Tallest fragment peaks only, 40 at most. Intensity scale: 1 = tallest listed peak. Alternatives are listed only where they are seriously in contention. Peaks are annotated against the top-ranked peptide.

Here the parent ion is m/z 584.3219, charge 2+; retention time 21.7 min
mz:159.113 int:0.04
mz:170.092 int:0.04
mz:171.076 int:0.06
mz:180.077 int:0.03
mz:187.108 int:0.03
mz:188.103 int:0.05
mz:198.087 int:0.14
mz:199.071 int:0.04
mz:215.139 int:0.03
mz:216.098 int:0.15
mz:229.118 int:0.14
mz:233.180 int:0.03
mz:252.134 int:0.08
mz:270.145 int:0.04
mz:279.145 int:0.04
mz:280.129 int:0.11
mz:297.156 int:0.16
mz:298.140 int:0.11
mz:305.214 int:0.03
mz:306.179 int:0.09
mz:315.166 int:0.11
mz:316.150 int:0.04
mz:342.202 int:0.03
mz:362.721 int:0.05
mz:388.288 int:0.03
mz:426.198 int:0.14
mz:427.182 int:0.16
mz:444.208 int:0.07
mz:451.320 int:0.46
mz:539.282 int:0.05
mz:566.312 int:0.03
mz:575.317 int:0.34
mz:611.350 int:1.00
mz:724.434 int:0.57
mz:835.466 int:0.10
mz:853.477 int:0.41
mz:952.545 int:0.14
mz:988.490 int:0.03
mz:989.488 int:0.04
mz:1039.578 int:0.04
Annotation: y1 = 451.320 | y2 = 611.350 | y3 = 724.434 | y4 = 853.477 | y5 = 952.545 | y6 = 1039.578 | b2 = 216.098 | b3 = 315.166 | b4 = 444.208 | y4-H2O = 835.466 | b2-H2O = 198.087 | b2-NH3 = 199.071 | b3-H2O = 297.156 | b3-NH3 = 298.140 | b4-H2O = 426.198 | b4-NH3 = 427.182 | b5-H2O = 539.282 | a2 = 188.103 | parent-H2O++ = 575.317 | internal-SV-CO = 159.113 | internal-SV = 187.108 | internal-VE = 229.118 | internal-SVE = 316.150 | internal-VEL = 342.202 | cleaved tag = 305.214
Potential peptides:
- QSVELC[Carbamidomethyl]K[TMTpro] 99%
Elemental formula: C43[13C]7H87N11[15N]2O16S
Calculated mass: 1166.6290 Da
Precursor error: +0.2 ppm
Explained intensity: 86%
Neutral mass: 1166.629 Da

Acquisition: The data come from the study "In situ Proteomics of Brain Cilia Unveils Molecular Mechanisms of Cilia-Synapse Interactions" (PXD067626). The sample derives from Mus musculus. Recorded for this sample: extract: streptavidin-enriched biotinylated proteins; fraction: fraction 4. Digestion was done with trypsin. Fragmentation used: HCD.